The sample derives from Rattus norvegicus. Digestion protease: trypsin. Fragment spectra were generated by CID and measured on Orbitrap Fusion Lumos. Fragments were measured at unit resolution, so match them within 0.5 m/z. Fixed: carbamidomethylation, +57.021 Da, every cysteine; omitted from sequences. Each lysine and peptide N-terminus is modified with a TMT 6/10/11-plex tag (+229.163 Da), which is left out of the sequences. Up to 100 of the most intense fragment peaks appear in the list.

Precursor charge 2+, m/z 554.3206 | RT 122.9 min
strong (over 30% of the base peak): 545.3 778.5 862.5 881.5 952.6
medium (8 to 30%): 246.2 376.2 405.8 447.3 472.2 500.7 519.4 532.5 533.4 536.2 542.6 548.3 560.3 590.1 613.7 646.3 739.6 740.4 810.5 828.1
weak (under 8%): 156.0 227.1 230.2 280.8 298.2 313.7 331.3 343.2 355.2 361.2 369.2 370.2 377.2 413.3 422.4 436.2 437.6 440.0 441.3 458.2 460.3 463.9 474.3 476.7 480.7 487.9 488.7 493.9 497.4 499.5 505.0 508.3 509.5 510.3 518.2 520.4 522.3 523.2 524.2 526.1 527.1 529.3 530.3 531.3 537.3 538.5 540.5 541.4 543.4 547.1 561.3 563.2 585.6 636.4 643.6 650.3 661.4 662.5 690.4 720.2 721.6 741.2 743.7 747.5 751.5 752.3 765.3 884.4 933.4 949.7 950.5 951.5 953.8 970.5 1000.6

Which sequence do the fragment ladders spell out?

The precursor sits at m/z 554.3206 with charge 2+, so the neutral mass is 1106.627 Da.

y fragments, read from the C-terminus, starting with one water and one proton (19.018):
y1 156.0: +137.0 = H
y2 227.1: +71.1 = A
y3 298.2: +71.1 = A
y4 369.2: +71.0 = A
y ion 636.4: +267.2 = residues left unassigned
y ion 765.3: +128.9 = E
From the last y ion to the whole peptide (MH+): 342.3 = L/I with the terminal +229.16

b series, N-terminal end first, starting from the mass of a proton (1.007):
b1 343.2: +342.2 = L/I with the terminal +229.16
b2 472.2: +129.0 = E
b3 529.3: +57.1 = G
b ion 810.5: +281.2 = residues left unassigned
b ion 881.5: +71.0 = A
b ion 952.6: +71.1 = A
Remainder from the last b ion to MH+ minus water: 137.0 = H

Across the two ladders, b 529.3 to the complement of y 369.2: 210.1 = maybe L/I + P; order not shown

Partial sequence: LEG[210.1 Da]AAAH. I and L are not distinguished.

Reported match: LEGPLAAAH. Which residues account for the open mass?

The gap of 210.1 is PL, calculated 210.137.
The whole peptide comes to 1106.629 Da, against 1106.627 measured.

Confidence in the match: 99%
Ions assigned:
  952.6 b8
  545.3 prec-H2O²⁺
  881.5 b7
  810.5 b6
  472.2 b2
  227.1 y2
  636.4 y7
  298.2 y3
  156.0 y1
  529.3 b3
  369.2 y4
  765.3 y8
  343.2 b1